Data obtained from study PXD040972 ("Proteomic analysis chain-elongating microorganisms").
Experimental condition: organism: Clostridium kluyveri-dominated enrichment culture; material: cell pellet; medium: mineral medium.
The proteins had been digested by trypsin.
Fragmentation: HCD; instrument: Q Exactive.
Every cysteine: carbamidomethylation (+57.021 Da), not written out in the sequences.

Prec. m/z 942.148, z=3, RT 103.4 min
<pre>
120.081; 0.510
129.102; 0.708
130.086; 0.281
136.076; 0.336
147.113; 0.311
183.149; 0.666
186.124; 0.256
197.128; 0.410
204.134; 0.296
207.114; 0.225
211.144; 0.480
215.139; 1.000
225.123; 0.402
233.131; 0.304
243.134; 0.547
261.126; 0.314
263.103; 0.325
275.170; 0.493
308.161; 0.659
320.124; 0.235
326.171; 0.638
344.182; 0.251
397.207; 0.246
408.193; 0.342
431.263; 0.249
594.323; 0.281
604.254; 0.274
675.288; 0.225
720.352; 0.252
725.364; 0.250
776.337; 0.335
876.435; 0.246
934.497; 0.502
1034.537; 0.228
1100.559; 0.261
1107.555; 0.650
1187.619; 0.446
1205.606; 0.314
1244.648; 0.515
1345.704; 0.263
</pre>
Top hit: EITAPIVGTFYSSPSPDKPSFVNVGSK
Confidence in the match: 60%
Measured neutral mass: 2823.422 Da
Peak labels:
120.081 → imm(F)
129.102 → y1-H2O
130.086 → y1-NH3
136.076 → imm(Y)
147.113 → y1
215.139 → a2
225.123 → b2-H2O
243.134 → b2
326.171 → b3-H2O
344.182 → b3
397.207 → b4-H2O
934.497 → y9
1100.559 → y21^2